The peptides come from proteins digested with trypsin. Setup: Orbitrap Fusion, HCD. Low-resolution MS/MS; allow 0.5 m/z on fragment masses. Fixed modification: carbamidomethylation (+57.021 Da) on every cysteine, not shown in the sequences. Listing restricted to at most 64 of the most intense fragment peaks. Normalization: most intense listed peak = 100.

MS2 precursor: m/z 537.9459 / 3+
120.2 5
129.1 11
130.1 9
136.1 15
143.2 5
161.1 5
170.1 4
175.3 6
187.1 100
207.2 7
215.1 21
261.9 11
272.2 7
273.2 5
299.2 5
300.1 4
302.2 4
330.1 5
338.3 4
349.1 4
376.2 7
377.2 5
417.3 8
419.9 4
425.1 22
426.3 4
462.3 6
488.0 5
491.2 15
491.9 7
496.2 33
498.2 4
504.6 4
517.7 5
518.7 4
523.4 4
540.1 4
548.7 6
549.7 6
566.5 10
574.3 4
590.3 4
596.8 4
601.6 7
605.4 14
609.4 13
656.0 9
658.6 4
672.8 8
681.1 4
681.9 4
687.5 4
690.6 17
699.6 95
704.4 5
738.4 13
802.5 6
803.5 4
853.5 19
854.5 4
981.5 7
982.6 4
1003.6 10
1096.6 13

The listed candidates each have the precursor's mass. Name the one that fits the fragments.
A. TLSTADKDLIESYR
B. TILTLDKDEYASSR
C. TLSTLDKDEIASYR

TLSTLDKDEIASYR, choice C. Number of matched b and y ions: 8 for A, 7 for B and 17 for C.

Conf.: 99%
Assignments: 175.3 is y1, 338.3 is y2, 425.1 is y3, 496.2 is y4, 609.4 is y5, 738.4 is y6, 853.5 is y7, 981.5 is y8, 491.2 is y8^2+, 1096.6 is y9, 548.7 is y9^2+, 605.4 is y10^2+, 656.0 is y11^2+, 699.6 is y12^2+, 215.1 is b2, 302.2 is b3, 1003.6 is b9, 690.6 is y12-H2O^2+, 187.1 is a2, 136.1 is immonium Y, 426.3 is y3 iso1, 854.5 is y7 iso1, 982.6 is y8 iso1